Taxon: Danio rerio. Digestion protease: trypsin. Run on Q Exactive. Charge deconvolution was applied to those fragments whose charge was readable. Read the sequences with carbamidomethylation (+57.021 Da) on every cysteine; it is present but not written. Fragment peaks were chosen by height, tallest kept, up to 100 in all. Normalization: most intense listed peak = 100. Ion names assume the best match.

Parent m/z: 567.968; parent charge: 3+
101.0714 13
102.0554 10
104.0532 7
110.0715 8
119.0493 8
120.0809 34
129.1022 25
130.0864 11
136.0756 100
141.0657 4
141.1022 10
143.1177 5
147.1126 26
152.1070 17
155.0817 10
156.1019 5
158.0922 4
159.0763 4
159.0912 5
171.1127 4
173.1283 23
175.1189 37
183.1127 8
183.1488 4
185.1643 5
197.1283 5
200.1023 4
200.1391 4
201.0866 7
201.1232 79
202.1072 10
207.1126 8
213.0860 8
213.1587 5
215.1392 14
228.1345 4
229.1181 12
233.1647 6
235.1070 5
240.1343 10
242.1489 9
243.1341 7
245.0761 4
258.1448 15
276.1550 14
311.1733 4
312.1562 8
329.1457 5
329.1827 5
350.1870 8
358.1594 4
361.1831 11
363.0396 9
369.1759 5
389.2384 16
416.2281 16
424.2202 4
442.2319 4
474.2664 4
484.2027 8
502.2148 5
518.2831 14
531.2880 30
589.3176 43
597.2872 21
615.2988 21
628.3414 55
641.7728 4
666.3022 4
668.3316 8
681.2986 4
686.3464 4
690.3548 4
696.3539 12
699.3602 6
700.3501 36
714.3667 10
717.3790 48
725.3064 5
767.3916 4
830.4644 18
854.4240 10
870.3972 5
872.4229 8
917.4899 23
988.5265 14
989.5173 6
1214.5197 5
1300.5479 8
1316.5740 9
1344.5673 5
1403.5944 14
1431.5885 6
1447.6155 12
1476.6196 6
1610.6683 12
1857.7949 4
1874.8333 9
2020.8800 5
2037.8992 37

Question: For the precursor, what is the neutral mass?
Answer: It is 1700.882 Da, since (m/z − 1.00728) × 3 gives that value.

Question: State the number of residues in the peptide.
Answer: Number of residues: 15.

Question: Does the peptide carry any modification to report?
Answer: Negative.

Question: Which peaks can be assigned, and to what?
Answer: y1 147.1126, y2 276.1550, y3 389.2384, y4 518.2831, y5 589.3176, y6 717.3790, y7 830.4644, y8 917.4899, y9 988.5265, b2 258.1448, b4 502.2148, b5 615.2988, b6 714.3667, y1-H2O 129.1022, y1-NH3 130.0864, y6-H2O 699.3602, y6-NH3 700.3501, y6-H2O^2+ 350.1870, b2-H2O 240.1343, b3-H2O 369.1759, b4-H2O 484.2027, b5-H2O 597.2872, b6-H2O 696.3539, b7-H2O 767.3916, b8-H2O 854.4240, a1 102.0554, internal SLQ-H2O 311.1733, internal QAE 329.1457, internal SLQ 329.1827, internal EDL 358.1594, internal LQAE 442.2319, Imm-Q 101.0714

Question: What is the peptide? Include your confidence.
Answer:
1. EKEDLVASLQAELEK - 99%

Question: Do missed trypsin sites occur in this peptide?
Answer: Cleavage did not occur after K2; the total is 1.

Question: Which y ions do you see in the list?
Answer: y1, y2, y3, y4, y5, y6, y7, y8 and y9.